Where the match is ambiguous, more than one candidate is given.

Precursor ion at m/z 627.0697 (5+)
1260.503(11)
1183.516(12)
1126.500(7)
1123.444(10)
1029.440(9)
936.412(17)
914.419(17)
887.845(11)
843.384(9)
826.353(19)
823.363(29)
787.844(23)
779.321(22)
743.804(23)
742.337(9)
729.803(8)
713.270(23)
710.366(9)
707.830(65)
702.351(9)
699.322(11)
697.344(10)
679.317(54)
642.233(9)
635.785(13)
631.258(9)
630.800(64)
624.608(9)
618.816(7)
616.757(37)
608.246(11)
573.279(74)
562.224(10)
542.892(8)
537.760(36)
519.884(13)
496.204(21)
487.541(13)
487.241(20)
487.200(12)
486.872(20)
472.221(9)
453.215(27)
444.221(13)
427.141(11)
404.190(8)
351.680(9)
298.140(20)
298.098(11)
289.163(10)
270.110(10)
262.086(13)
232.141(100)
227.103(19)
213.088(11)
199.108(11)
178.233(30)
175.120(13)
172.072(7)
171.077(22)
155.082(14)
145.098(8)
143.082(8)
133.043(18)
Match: C[Carbamidomethyl]EHSQALHC[Carbamidomethyl]HPEAC[Carbamidomethyl]GPDATC[Carbamidomethyl]VNRPDGR
Est. probability: 99%
Mods: carbamidomethylation on C1, carbamidomethylation on C9, carbamidomethylation on C14 and carbamidomethylation on C20; Calculated monoisotopic mass: 3130.2974 Da; Mass error: +4.7 ppm; Intensity explained: 68%; Backbone bonds with an ion: 16 of 26; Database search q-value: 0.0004; Observed mass: 3130.312 Da; Order taken from the database: C1-H3, S4-Q5, H8-C9, P11-E12, P16-D17, C20-R23, P24-D25
Fragment matches: y1 (175.120) | y2 (232.141) | y4 (444.221) | y8^2+ (487.241) | y9^2+ (537.760) | y10^2+ (573.279) | y12^2+ (679.317) | y12^3+ (453.215) | y13^2+ (707.830) | y13^3+ (472.221) | y14^2+ (787.844) | y15^2+ (823.363) | y17^2+ (936.412) | y17^3+ (624.608) | b3 (427.141) | b5 (642.233) | b6 (713.270) | b7 (826.353) | b9 (1123.444) | b9^2+ (562.224) | b10 (1260.503) | b12^2+ (743.804) | b12^3+ (496.204) | b13^2+ (779.321) | b13^3+ (519.884) | b15^2+ (887.845) | y6-NH3 (697.344) | y13-NH3^2+ (699.322) | a1 (133.043) | a2 (262.086) | int GP (155.082) | int PE-CO (199.108) | int PD (213.088) | int PE (227.103) | int GPD (270.110) | int HC[Carbamidomethyl] (298.098) | int PEA (298.140)

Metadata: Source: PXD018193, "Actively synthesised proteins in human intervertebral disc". The biological source of the sample is Homo sapiens. Proteolytic enzyme: trypsin. Acquisition details: instrument Orbitrap Fusion Lumos, fragmentation HCD.